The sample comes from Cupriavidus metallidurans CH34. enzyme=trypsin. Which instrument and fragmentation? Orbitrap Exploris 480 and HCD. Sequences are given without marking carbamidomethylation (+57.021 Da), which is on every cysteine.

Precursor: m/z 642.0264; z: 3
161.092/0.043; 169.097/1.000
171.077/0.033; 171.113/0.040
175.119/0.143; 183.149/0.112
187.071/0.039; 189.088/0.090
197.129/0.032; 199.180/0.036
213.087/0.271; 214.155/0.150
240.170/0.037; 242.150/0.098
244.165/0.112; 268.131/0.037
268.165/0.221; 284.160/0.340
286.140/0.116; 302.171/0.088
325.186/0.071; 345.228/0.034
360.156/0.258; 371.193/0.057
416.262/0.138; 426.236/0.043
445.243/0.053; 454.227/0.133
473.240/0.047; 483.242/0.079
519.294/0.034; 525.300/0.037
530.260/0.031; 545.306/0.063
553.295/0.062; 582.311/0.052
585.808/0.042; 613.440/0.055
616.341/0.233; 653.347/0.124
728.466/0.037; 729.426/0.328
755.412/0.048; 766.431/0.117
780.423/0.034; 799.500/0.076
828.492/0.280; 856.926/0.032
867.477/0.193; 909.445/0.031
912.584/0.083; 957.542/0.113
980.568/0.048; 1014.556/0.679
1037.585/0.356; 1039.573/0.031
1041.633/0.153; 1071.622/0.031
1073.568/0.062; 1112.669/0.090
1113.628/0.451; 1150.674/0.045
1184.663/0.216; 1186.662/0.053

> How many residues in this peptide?
Length: 18 residues.

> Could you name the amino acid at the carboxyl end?
It is arginine (R).

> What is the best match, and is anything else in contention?
STILPDFIGLTIAVHNGR [0.99]

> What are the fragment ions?
y1+ at 175.12 | y4+ at 483.24 | y5+ at 582.31 | y6+ at 653.35 | y7+ at 766.43 | y8+ at 867.48 | y9+ at 980.57 | y10+ at 1037.59 | y10++ at 519.29 | y11+ at 1150.67 | y14++ at 755.41 | b2+ at 189.09 | b3+ at 302.17 | b2-H2O+ at 171.08 | b3-H2O+ at 284.16 | b10-H2O+ at 1039.57 | a2+ at 161.09 | internal PDF at 360.16 | internal LPDF at 473.24 | internal PDFIG at 530.26

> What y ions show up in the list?
y1, y4, y5, y6, y7, y8, y9, y10, y11 and y14.

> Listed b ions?
b2 and b3.